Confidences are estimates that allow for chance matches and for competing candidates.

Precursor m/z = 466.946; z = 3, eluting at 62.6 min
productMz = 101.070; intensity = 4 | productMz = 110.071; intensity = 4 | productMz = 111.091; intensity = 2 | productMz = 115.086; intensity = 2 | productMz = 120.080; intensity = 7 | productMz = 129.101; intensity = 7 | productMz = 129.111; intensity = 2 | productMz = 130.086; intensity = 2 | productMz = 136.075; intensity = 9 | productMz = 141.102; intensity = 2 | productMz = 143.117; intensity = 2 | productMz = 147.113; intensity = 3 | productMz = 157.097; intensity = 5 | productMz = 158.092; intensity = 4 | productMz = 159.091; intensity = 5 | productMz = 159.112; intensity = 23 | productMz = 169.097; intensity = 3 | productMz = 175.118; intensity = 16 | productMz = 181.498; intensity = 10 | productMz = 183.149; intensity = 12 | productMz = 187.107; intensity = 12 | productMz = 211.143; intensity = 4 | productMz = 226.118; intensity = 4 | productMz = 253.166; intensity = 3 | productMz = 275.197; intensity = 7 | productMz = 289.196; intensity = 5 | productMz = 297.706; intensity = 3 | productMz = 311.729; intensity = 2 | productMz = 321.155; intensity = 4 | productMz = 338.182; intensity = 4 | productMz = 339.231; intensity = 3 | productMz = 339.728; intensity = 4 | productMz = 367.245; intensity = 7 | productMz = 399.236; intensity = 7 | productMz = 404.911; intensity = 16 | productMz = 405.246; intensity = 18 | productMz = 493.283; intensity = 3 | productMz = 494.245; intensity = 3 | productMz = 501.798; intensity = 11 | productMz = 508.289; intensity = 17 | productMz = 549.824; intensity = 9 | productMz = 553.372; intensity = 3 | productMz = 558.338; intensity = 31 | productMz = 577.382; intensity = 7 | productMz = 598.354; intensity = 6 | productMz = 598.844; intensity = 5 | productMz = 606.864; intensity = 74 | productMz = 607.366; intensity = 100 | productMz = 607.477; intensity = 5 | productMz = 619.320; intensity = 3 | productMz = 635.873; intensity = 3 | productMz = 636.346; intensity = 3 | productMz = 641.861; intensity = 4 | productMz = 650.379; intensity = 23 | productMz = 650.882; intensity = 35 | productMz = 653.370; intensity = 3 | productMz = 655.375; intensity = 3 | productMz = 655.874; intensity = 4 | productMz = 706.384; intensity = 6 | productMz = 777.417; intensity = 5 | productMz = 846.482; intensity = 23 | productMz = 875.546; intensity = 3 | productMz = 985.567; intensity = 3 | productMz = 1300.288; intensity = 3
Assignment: VSPLRPLQGLYR - 99%
Modifications: none | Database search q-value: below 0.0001 | Protein match: Uncharacterized protein (TGME49_232800, S8EZP4) | Residues: 1179-1190 | Organism: Toxoplasma gondii | Order taken from the database: P6-L7, G9-L10
Interpreted peaks: Q immonium = 101.070, Y immonium = 136.075, y1-17 = 158.092, a2 = 159.112, b2-18 = 169.097, y1 = 175.118, internal-PL-28 = 183.149, b2 = 187.107, internal-PL = 211.143, y2-17 = 321.155, y2 = 338.182, internal-PLR = 367.245, y10^3 = 404.911, y10^3 iso1 = 405.246, y8-17^2 = 493.283, y8^2 = 501.798, y4 = 508.289, y9-17^2 = 549.824, y9^2 = 558.338, internal-PLRPL = 577.382, y10-17^2 = 598.354, y10^2 = 606.864, y10^2 iso1 = 607.366, y5-17 = 619.320, y5 = 636.346, y11-17^2 = 641.861, y11^2 = 650.379, y11^2 iso1 = 650.882, y7 = 846.482

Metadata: Sample species: Toxoplasma gondii ME49. Proteolytic enzyme: trypsin. The mass spectrometer used for acquisition was Orbitrap Eclipse.